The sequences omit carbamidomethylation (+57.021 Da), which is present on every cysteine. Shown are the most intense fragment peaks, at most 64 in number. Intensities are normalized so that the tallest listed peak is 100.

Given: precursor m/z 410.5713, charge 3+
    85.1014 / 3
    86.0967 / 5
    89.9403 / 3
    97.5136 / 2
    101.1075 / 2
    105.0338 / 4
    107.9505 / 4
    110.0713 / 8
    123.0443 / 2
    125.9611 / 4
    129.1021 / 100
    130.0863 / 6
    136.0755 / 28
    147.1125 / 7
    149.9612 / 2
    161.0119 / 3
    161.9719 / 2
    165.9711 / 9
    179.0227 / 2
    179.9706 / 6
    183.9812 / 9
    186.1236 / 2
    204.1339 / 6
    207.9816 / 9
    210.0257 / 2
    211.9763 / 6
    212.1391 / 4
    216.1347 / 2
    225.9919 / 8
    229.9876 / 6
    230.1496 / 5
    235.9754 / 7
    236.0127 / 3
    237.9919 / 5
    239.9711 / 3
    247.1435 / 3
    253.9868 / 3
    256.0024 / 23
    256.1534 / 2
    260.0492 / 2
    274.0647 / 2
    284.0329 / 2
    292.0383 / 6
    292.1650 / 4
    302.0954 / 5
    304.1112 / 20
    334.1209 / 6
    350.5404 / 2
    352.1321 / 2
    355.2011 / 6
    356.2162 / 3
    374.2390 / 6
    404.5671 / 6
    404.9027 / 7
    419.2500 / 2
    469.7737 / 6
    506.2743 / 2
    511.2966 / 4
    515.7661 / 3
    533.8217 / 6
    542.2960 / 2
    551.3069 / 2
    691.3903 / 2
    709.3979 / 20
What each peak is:
129.1021,y1-H2O
136.0755,imm Y
709.3979,y7
110.0713,imm H
147.1125,y1
404.9027,precursor-H2O 3+ 13C
130.0863,y1-NH3
374.2390,y4
404.5671,precursor-H2O 3+
469.7737,y9 2+
204.1339,y2
355.2011,y7 2+
533.8217,y10 2+
86.0967,imm L/I
511.2966,y5
292.1650,b2
356.2162,y10 3+
419.2500,y8 2+
506.2743,PTHGI internal
256.1534,y5 2+
186.1236,y2-H2O
691.3903,y7-H2O
542.2960,b10 2+
101.1075,imm K
Best hit: YKTKPTHGIGK, probability 0.99
Formula: C56H92N16O15
Monoisotopic mass: 1228.6928 Da
Precursor error: -0.6 ppm
Matched intensity: 55%
Bond coverage: 8 of 10
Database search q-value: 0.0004
Taxon: Homo sapiens
Residues whose order the peaks leave open: P5-T6, G8-I9

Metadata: Species listed for the study: Homo sapiens and Mus musculus. The protease used was trypsin. These spectra were measured on Q Exactive.